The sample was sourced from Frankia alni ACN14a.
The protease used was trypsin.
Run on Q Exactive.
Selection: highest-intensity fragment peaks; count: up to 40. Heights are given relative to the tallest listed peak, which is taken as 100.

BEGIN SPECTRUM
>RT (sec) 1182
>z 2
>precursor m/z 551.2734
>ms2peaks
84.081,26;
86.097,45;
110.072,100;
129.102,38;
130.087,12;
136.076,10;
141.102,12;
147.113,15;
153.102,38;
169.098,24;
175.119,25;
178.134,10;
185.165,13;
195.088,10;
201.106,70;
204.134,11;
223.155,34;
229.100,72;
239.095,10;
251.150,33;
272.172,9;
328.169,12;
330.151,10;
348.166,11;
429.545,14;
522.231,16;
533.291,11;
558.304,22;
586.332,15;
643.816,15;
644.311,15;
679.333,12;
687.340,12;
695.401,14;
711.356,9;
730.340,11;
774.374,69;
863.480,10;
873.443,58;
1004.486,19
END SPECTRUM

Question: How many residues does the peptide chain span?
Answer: A total of 11 residues.

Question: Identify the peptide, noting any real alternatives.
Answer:
1. PMVSESGAAPR: high

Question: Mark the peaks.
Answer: 175.12 [y1+], 201.11 [a2+], 229.10 [b2+], 272.17 [y2+], 328.17 [b3+], 558.30 [y6+], 687.34 [y7+], 774.37 [y8+], 873.44 [y9+], 1004.49 [y10+]

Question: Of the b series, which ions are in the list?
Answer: b2 and b3.